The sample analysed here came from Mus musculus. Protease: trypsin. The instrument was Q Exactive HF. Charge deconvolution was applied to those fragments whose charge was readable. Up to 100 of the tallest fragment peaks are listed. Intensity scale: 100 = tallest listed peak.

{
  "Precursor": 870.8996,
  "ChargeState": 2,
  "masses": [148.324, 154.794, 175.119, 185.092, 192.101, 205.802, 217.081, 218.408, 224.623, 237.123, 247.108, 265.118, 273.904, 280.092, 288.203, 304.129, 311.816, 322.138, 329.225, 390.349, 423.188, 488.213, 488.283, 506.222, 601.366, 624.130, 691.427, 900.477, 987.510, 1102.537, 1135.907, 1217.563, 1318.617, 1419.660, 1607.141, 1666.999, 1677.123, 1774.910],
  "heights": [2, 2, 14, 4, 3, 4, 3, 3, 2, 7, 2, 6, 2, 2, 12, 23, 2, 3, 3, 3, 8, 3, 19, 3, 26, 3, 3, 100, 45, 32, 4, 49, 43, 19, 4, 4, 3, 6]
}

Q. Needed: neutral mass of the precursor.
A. (m/z − 1.00728) × 2 = 1739.785 Da.

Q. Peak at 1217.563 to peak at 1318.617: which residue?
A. Observed 101.054, residue mass 101.048, matched to threonine (T).

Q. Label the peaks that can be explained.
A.
m/z 175.119: y1
m/z 288.203: y2
m/z 488.283: y4
m/z 601.366: y5
m/z 900.477: y8
m/z 987.510: y9
m/z 1102.537: y10
m/z 1217.563: y11
m/z 1318.617: y12
m/z 1419.660: y13
m/z 322.138: b3
m/z 423.188: b4
m/z 304.129: b3-H2O
m/z 506.222: b5-H2O
m/z 185.092: int. SP
m/z 217.081: int. TD
m/z 237.123: int. TY-CO
m/z 247.108: int. TY-H2O
m/z 265.118: int. TY

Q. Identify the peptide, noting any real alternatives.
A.
1) GTYTTDDSPSDIAEIR: 99%